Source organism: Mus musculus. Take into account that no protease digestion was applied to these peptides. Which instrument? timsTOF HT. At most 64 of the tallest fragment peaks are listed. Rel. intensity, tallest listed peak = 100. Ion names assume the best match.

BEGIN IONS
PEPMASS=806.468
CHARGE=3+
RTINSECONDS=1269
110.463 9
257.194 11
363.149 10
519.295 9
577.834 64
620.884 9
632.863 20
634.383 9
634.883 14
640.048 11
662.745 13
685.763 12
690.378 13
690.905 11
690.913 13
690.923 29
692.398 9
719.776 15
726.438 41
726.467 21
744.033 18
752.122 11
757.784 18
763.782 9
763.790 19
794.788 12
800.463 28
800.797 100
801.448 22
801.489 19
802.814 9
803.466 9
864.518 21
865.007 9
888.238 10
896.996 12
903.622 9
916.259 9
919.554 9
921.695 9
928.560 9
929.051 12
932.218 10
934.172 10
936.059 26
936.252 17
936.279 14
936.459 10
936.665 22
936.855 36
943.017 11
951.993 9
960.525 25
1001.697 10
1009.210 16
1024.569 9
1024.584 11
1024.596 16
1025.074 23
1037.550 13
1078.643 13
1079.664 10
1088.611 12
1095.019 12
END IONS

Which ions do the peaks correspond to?
800.797: precursor-NH3(3+); 577.834: b11(2+); 726.438: b14(2+); 690.923: b13(2+); 800.463: precursor-H2O(3+); 960.525: y17(2+); 864.518: b16(2+); 1037.550: y9; 690.378: y6; 1078.643: b20(2+); 1088.611: y19(2+); 1024.584: y18(2+); 363.149: y3; 928.560: b17(2+); 519.295: y9(2+); 634.383: b12(2+); 803.466: y7; 763.782: y20(3+); 919.554: b17-H2O(2+)

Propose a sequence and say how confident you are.
AGIKKKGERADLIAYLKKATNE (prob. 99%)